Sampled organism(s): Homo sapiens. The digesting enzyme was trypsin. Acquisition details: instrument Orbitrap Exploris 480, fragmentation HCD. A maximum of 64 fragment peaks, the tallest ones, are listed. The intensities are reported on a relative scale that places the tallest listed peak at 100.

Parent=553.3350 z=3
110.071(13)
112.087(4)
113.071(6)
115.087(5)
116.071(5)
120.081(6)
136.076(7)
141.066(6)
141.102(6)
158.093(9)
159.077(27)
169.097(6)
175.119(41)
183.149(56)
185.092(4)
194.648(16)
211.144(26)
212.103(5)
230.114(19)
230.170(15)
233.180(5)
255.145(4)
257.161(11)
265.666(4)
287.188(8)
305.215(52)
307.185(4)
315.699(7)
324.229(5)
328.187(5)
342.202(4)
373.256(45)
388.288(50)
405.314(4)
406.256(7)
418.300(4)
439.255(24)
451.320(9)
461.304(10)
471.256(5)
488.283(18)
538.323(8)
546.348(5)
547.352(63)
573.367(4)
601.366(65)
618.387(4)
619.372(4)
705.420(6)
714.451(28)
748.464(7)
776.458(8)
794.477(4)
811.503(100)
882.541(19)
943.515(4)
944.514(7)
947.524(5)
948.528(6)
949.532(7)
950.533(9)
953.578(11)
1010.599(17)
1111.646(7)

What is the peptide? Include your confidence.
NK(tmtpro)TGAAPIIDVVR - near certain, 99%

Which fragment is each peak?
112.087 (R-17 immonium); 141.066 (internal TG-18); 141.102 (internal AP-28); 158.093 (y1-17); 159.077 (internal TG); 169.097 (internal AP); 175.119 (y1); 183.149 (internal PI-28); 211.144 (internal PI); 212.103 (internal TGA-18); 230.114 (internal TGA); 257.161 (y2-17); 265.666 (b2-17^2+); 305.215 (intact tag); 315.699 (b3-18^2+); 324.229 (internal PII); 328.187 (internal IDV); 342.202 (internal IID); 373.256 (y3); 406.256 (y7^2+); 439.255 (internal PIID); 471.256 (y4-17); 488.283 (y4); 538.323 (internal PIIDV); 547.352 (b2); 601.366 (y5); 705.420 (b4); 714.451 (y6); 748.464 (a5); 776.458 (b5); 794.477 (y7-17); 811.503 (y7); 882.541 (y8); 953.578 (y9); 1010.599 (y10); 1111.646 (y11)

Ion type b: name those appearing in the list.
b2, b4 and b5.

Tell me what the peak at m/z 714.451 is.
The ion y6 gives the peak at m/z 714.451; it corresponds to the last 6 residues (IIDVVR), charge 1+.